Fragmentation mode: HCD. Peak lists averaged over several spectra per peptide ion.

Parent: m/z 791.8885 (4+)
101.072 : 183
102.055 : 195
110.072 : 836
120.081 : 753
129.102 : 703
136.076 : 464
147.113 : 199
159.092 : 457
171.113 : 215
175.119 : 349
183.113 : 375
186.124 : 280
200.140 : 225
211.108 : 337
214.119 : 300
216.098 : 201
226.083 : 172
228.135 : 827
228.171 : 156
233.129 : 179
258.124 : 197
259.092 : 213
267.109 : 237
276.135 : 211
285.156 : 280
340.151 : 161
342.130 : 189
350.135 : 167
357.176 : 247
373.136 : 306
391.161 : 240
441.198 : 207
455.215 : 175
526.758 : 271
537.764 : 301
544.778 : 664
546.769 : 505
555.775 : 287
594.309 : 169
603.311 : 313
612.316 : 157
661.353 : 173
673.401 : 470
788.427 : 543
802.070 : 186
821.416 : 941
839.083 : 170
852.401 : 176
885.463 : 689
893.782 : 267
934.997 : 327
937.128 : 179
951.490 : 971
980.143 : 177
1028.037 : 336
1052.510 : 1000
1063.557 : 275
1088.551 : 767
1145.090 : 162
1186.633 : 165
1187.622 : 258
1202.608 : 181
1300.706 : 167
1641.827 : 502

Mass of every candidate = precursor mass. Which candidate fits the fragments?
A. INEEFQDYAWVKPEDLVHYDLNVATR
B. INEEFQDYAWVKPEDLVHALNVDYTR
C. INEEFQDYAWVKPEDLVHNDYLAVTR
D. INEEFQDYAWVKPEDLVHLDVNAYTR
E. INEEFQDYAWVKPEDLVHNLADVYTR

INEEFQDYAWVKPEDLVHYDLNVATR, listed as A. For the b and y ions, the match counts are 21 for A, 19 for B, 19 for C, 19 for D and 19 for E.

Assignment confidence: almost certain, 99%
Assigned peaks: 175.119 [y(1)], 673.401 [y(6)], 788.427 [y(7)], 951.490 [y(8)], 1088.551 [y(9)], 544.778 [y(9)++], 1187.622 [y(10)], 594.309 [y(10)++], 1300.706 [y(11)], 1641.827 [y(14)], 821.416 [y(14)++], 885.463 [y(15)++], 934.997 [y(16)++], 1028.037 [y(17)++], 1063.557 [y(18)++], 1145.090 [y(19)++], 1202.608 [y(20)++], 802.070 [y(20)+++], 893.782 [y(22)+++], 228.135 [b(2)], 357.176 [b(3)], 211.108 [b(2)-NH3], 340.151 [b(3)-NH3], 200.140 [a(2)], 171.113 [int. VA], 186.124 [int. NV-CO], 214.119 [int. NV], 228.171 [int. VK], 258.124 [int. AW], 259.092 [int. EE], 276.135 [int. FQ], 285.156 [int. NVA], 342.130 [int. PED], 350.135 [int. DYA], 373.136 [int. NEE], 391.161 [int. FQD], 455.215 [int. PEDL], 101.072 [immonium Q], 102.055 [immonium E], 110.072 [immonium H], 120.081 [immonium F], 136.076 [immonium Y], 159.092 [immonium W]